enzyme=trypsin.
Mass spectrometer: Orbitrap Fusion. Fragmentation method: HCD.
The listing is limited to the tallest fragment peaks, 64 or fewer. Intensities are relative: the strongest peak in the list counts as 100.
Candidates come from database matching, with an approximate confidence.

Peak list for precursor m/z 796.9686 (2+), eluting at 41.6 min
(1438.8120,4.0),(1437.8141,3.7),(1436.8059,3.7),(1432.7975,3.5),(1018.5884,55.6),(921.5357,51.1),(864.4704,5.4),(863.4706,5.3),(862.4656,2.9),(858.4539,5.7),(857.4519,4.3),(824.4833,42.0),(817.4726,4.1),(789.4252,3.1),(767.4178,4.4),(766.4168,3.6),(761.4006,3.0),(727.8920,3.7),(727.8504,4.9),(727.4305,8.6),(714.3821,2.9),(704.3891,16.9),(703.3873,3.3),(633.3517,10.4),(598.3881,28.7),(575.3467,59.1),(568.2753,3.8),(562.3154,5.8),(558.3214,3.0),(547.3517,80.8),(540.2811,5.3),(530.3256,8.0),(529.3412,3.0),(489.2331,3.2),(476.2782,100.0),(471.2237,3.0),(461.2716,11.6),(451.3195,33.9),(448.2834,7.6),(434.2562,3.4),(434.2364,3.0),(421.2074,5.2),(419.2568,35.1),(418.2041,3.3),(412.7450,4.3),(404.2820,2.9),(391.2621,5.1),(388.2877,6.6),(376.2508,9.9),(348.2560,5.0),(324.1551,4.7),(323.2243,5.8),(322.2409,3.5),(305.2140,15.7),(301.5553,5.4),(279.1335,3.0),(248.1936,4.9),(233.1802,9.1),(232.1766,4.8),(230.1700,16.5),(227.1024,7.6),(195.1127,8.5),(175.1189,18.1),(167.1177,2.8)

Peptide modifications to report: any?
Yes, the peptide is modified: a TMTpro tag on the N-terminus and a TMTpro tag on K9.

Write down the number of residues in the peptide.
9 residues.

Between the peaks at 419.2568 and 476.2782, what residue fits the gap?
A gap of 57.0214 fits glycine (G), residue mass 57.0215.

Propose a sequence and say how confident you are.
(tmtpro)-NGVPPPEFK(tmtpro)
Confidence in the match: 99%

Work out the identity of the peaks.
  167.1177 internal PP-CO
  195.1127 internal PP
  227.1024 internal PE
  305.2140 intact tag
  324.1551 internal PPE
  391.2621 a1
  412.7450 y4++
  419.2568 b1
  421.2074 internal PPPE
  448.2834 a2
  451.3195 y1
  461.2716 y5++
  471.2237 internal PPEF
  476.2782 b2
  547.3517 a3
  558.3214 b3-NH3
  568.2753 internal PPPEF
  575.3467 b3
  598.3881 y2
  727.4305 y3
  824.4833 y4
  921.5357 y5
  1018.5884 y6

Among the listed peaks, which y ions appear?
y1, y2, y3, y4, y5 and y6.

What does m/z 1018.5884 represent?
m/z 1018.5884 is y6: the last 6 residues (PPPEFK), charge 1+.